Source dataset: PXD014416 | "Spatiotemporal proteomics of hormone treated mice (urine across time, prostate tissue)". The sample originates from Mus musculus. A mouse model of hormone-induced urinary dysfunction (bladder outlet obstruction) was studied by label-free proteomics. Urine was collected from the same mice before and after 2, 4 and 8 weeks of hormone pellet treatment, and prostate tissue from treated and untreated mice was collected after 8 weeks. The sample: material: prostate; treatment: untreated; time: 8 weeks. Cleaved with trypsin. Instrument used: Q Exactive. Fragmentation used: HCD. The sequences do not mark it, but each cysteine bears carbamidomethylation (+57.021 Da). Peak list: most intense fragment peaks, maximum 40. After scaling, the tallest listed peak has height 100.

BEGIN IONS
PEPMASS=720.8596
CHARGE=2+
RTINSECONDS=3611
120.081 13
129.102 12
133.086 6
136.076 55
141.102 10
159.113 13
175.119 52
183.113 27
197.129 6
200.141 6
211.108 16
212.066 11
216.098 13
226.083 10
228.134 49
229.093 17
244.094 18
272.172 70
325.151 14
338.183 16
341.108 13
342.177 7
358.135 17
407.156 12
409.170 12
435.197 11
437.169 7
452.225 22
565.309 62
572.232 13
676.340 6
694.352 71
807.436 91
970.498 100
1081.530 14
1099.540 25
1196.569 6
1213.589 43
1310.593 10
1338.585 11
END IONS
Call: LNNEYLELNYR (near certain)
PTMs: none
Formula: C64H97N17O21
Calculated mass: 1439.7045 Da
Error: +0.1 ppm
Organism: Mus musculus
Residues whose order the peaks leave open: L1-N2
Peak labels: 136.08: imm(Y); 175.12: y1; 200.14: a2; 211.11: b2-17; 216.10: NE-28 internal; 226.08: NE-18 internal; 228.13: b2; 229.09: NN internal; 244.09: NE internal; 325.15: b3-17; 338.18: y2; 342.18: b3; 358.14: NNE internal; 407.16: NEY internal; 435.20: y3-17; 452.23: y3; 565.31: y4; 676.34: y5-18; 694.35: y5; 807.44: y6; 970.50: y7; 1081.53: y8-18; 1099.54: y8; 1213.59: y9; 1310.59: y10-17